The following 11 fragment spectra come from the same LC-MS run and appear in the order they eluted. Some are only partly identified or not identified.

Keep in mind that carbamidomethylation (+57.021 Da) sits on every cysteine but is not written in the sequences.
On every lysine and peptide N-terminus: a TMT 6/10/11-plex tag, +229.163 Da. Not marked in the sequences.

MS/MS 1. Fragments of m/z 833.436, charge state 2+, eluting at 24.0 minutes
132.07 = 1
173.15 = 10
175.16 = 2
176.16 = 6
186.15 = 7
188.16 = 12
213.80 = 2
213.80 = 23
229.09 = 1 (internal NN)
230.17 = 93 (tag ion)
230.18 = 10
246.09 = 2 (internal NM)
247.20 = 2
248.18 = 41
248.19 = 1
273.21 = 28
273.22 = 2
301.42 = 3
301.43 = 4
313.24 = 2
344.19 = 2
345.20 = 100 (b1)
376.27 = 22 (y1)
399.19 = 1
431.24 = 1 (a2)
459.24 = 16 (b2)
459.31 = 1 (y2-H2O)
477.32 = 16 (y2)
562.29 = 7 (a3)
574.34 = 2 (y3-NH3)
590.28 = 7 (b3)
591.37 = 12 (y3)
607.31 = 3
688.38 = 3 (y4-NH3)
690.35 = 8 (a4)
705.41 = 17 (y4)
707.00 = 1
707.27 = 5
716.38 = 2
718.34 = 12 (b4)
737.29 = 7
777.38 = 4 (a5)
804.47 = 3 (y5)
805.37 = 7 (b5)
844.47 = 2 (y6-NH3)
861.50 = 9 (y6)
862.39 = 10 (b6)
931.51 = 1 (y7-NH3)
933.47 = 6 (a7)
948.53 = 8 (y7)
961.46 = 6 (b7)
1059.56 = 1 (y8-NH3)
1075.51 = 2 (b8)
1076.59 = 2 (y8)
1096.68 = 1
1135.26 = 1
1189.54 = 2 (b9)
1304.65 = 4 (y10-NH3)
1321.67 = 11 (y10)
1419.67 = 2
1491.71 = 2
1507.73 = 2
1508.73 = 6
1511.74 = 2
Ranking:
* N(+0.98)NMQSGVNNTK (confidence 99%)
Modifications: deamidation on N1 | Monoisotopic mass: 1664.8558 Da | Intensity explained: 67% | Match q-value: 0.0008 | Species: Mus musculus

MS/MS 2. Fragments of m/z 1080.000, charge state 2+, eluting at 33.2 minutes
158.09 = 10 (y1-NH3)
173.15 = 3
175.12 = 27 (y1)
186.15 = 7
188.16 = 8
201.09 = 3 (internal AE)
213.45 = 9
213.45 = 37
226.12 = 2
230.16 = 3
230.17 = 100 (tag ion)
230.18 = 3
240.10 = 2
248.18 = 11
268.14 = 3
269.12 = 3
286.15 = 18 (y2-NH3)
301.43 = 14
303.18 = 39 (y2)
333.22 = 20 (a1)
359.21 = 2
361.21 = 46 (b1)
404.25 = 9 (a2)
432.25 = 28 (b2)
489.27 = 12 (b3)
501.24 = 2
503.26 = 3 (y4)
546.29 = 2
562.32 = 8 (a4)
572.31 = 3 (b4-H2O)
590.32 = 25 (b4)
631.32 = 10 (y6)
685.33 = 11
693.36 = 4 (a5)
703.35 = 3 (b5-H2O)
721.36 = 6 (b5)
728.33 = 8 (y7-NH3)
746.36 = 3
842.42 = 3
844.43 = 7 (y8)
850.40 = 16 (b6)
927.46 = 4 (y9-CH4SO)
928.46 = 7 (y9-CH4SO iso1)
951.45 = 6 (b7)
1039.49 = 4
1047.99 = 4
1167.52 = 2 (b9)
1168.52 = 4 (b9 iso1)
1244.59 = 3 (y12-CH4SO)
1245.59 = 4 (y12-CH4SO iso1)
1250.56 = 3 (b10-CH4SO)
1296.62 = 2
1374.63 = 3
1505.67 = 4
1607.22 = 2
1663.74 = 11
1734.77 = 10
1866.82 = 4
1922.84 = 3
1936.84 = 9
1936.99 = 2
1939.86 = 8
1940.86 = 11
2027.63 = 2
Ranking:
* MAGTMETSEM(+15.99)VNGAAEQR with an M+1 precursor (confidence 99%)
Modifications: oxidation on M10 | Monoisotopic mass: 2156.9703 Da | Intensity explained: 67% | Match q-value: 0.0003 | Species: Mus musculus

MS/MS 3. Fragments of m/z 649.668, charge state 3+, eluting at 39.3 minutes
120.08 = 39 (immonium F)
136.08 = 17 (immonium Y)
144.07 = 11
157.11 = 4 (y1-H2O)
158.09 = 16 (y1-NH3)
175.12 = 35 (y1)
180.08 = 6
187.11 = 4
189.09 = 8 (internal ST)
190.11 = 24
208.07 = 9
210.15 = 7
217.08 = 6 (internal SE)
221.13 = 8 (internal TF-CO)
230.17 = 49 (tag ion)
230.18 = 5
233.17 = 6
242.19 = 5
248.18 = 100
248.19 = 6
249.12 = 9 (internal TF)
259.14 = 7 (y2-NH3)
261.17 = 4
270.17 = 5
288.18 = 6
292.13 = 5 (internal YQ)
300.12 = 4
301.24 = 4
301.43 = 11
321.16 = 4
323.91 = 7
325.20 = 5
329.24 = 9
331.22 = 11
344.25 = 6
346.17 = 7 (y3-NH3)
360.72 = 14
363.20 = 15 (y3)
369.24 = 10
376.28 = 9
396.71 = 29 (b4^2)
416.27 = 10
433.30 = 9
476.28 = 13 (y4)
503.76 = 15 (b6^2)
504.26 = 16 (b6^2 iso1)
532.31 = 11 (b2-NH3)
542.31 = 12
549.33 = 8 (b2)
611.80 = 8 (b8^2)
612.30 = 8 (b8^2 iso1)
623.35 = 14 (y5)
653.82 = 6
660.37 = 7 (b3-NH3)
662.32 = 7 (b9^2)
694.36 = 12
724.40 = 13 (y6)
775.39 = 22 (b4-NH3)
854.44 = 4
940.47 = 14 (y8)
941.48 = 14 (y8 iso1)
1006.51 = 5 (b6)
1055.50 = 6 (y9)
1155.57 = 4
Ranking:
* RYQDVDSETFISTR with an M+1 precursor (confidence 99%)
Modifications: only the fixed ones | Monoisotopic mass: 1944.9744 Da | Intensity explained: 56% | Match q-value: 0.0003 | Species: Mus musculus

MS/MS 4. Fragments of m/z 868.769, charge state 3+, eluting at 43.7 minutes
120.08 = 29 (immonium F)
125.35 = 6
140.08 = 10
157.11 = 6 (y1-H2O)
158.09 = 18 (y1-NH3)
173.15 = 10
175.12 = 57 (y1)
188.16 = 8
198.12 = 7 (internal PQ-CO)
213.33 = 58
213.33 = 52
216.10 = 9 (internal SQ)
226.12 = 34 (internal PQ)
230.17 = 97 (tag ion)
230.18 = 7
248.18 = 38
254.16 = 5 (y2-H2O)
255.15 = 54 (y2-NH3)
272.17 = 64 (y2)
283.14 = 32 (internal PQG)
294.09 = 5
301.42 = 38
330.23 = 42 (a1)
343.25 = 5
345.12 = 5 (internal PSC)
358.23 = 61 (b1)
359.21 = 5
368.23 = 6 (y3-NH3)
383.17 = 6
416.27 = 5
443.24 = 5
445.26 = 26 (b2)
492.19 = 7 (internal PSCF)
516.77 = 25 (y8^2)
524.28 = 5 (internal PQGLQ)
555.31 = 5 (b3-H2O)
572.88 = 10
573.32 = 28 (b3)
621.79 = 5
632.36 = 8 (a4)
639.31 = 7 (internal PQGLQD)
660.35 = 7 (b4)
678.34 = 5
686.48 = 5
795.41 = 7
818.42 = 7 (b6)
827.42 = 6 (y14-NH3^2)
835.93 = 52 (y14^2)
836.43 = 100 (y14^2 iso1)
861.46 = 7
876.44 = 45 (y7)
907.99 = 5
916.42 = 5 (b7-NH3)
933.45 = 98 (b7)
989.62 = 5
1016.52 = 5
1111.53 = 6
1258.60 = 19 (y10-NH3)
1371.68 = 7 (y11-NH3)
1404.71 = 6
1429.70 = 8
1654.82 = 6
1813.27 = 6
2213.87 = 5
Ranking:
* QSQSTGDPQGLQDRPSCFIPR with an M+1 precursor (confidence 99%)
Modifications: only the fixed ones | Monoisotopic mass: 2602.2761 Da | Intensity explained: 74% | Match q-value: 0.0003 | Species: Mus musculus

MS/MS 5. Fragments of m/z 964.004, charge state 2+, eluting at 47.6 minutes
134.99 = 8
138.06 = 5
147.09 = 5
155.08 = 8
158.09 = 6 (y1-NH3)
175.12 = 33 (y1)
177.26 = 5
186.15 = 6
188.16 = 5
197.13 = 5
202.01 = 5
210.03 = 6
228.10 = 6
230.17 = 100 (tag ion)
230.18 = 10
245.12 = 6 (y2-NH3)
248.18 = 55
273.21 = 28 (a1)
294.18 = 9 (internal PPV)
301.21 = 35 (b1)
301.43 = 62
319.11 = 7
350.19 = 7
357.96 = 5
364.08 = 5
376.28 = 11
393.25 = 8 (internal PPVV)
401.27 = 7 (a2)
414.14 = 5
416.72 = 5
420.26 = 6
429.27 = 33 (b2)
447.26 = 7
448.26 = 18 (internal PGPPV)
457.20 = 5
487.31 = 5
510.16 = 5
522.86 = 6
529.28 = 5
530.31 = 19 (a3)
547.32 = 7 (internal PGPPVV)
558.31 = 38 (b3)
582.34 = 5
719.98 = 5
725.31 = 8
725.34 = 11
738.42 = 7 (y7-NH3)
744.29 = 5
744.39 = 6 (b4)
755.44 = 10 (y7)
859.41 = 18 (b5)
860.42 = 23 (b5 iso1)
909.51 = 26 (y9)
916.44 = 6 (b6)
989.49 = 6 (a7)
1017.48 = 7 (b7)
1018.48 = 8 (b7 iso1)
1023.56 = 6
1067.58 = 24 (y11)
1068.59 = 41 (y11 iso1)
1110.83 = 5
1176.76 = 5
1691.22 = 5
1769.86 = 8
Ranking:
* AQEWDGTPGPPVVTSR with an M+1 precursor (confidence 99%)
Modifications: only the fixed ones | Monoisotopic mass: 1924.9846 Da | Intensity explained: 61% | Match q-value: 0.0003 | Species: Mus musculus

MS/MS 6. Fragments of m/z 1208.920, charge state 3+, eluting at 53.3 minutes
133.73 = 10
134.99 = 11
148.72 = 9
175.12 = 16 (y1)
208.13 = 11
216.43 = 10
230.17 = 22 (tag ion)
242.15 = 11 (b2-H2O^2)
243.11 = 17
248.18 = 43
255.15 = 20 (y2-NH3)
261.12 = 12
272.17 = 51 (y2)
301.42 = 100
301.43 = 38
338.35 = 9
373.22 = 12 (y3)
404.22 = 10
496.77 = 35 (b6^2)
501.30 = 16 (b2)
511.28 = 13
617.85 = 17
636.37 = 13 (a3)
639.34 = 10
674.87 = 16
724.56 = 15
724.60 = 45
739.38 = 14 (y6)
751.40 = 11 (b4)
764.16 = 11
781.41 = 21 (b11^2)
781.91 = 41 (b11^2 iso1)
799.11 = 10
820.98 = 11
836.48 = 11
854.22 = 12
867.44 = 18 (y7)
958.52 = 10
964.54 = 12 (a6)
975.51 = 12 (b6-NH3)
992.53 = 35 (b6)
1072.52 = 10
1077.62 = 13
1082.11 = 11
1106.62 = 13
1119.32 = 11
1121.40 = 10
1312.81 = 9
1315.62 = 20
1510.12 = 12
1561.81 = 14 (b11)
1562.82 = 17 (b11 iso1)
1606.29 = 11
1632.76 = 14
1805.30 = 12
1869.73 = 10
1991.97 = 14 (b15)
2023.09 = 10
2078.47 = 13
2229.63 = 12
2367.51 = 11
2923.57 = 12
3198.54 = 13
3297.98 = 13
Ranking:
* RDYSLQIQNVDVTDDGPYTCSVQTQHTPR with an M+2 precursor (confidence 50%)
* RDYSLQIQNVDVTDDGPYTCSVQ(+0.98)TQHTPR with an M+1 precursor (confidence 25%)
* RDYSLQIQ(+0.98)NVDVTDDGPYTCSVQTQHTPR with an M+1 precursor (confidence 10%)
* something else (confidence 15%)
The 1 Da shift has two readings: isotope or deamidation.
Species: Mus musculus

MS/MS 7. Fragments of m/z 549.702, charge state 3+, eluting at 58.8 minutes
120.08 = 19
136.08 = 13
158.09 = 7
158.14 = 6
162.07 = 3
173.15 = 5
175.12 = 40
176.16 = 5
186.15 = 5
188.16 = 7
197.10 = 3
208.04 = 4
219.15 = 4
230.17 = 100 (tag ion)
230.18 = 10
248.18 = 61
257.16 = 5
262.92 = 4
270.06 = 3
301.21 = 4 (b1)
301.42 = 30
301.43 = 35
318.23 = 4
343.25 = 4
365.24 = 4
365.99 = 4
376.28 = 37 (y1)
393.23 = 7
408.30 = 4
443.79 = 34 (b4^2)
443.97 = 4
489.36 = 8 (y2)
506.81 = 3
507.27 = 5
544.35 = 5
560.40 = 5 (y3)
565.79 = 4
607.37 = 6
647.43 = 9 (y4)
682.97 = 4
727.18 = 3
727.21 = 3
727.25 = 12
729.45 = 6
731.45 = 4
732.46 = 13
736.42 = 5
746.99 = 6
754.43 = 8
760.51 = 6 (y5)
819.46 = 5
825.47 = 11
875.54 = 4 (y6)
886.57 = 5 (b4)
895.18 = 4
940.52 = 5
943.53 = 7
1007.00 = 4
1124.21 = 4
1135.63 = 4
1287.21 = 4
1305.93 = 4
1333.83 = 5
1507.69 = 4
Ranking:
* AKLDISAIK with an M+1 precursor (confidence 99%)
Modifications: only the fixed ones | Monoisotopic mass: 1645.0747 Da | Intensity explained: 32% | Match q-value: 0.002 | Species: Mus musculus

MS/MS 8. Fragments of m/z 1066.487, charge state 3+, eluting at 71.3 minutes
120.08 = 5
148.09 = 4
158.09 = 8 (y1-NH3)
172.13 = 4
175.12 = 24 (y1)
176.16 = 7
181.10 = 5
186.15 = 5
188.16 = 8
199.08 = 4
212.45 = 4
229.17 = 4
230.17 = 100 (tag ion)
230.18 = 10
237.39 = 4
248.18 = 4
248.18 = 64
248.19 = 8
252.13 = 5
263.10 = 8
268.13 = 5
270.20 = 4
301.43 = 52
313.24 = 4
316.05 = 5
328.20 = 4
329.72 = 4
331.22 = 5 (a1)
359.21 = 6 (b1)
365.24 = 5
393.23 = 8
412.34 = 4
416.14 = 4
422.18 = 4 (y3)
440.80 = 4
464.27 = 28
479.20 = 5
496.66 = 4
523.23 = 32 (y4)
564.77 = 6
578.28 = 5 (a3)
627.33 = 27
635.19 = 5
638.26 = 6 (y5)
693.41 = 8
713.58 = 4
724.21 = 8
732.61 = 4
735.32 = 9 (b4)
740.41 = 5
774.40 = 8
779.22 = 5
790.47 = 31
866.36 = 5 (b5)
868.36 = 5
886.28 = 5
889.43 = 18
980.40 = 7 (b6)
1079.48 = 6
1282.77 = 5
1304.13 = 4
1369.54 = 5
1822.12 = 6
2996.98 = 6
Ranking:
* ESCEMNWSDKVEVYN(+0.98)IDDTCSR with an M+1 precursor (confidence 45%)
* ESCEMN(+0.98)WSDKVEVYNIDDTCSR with an M+1 precursor (confidence 20%)
* ESCEMNWSDKVEVYNIDDTCSR with an M+2 precursor (confidence 20%)
The 1 Da shift has two readings: isotope or deamidation.
Species: Mus musculus

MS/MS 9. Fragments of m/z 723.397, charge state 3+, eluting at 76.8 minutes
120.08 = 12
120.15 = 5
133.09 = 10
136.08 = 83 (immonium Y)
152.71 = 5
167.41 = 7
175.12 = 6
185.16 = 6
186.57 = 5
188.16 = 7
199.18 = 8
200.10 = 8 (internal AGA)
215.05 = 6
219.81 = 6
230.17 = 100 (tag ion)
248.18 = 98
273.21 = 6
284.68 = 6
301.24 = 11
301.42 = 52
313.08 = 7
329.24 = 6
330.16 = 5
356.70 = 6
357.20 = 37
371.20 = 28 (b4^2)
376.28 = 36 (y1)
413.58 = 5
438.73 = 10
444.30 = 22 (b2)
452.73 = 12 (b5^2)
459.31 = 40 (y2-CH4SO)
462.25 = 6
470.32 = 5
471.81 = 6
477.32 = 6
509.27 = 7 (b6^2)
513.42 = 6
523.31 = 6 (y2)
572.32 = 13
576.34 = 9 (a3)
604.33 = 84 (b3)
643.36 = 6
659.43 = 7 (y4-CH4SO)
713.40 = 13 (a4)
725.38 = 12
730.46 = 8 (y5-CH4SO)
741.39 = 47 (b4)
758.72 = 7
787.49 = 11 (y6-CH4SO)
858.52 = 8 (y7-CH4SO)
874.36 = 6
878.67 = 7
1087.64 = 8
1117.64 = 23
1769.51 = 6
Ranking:
* TICHYIVEAGASLM(+15.99)K with an M+1 precursor (confidence 99%)
Modifications: oxidation on M14 | Monoisotopic mass: 2166.1583 Da | Intensity explained: 54% | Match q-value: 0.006 | Species: Mus musculus

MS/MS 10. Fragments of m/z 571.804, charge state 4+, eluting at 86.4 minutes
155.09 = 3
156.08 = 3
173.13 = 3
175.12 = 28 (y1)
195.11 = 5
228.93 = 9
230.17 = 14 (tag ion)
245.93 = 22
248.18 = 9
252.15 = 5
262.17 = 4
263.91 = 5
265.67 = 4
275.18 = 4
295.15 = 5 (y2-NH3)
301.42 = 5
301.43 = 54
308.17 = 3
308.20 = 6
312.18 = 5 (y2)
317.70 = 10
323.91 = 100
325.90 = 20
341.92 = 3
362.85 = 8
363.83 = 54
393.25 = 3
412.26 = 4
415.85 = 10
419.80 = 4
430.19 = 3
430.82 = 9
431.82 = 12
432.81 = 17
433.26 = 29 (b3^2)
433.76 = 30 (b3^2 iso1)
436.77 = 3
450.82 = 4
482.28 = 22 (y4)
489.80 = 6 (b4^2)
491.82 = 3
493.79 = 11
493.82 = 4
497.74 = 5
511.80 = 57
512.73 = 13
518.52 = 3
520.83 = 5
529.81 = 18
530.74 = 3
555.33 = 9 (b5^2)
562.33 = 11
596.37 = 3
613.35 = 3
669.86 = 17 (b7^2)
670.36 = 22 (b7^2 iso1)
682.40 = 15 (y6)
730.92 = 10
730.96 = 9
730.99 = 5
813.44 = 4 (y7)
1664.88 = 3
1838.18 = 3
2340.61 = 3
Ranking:
* KYDLMNDMMSLGIHR with an M+2 precursor (confidence 99%)
Modifications: only the fixed ones | Monoisotopic mass: 2281.1787 Da | Intensity explained: 26% | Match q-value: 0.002 | Species: Mus musculus

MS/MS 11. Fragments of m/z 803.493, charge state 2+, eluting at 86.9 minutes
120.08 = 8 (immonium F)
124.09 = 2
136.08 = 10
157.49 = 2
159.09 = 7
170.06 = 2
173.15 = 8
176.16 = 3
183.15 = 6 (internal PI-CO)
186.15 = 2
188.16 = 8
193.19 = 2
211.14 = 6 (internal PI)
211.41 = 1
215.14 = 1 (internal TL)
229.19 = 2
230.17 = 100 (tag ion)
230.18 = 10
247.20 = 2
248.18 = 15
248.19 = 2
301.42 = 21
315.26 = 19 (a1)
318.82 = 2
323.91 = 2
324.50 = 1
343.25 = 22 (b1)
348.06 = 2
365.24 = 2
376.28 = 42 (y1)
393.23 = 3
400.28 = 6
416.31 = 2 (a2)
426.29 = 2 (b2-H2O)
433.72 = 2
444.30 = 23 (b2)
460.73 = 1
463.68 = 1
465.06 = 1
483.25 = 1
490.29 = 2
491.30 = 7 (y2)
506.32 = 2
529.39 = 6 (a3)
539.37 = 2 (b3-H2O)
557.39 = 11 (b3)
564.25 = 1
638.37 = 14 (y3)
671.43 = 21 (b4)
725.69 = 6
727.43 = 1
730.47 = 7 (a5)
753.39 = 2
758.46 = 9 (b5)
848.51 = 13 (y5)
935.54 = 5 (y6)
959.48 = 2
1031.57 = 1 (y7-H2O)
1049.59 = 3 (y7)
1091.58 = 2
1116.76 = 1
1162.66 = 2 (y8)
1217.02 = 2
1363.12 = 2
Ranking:
* LTLNSPIFDK (confidence 90%)
Modifications: only the fixed ones | Monoisotopic mass: 1604.9543 Da | Intensity explained: 70% | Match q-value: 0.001 | Species: Mus musculus

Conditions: Species of origin: Mus musculus. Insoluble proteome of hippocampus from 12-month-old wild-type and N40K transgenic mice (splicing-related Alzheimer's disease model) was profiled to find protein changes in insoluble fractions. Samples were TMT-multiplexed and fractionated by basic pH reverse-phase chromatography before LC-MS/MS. Sample details: run type: fraction series; material: hippocampus; time: 12 months of age; extract: RIPA-insoluble fraction (8 M urea, 2% SDS); tmt mix: wild type and N40K transgenic; fraction: 32. The digest was prepared with trypsin. Instrument: Q Exactive HF (fragmentation by HCD).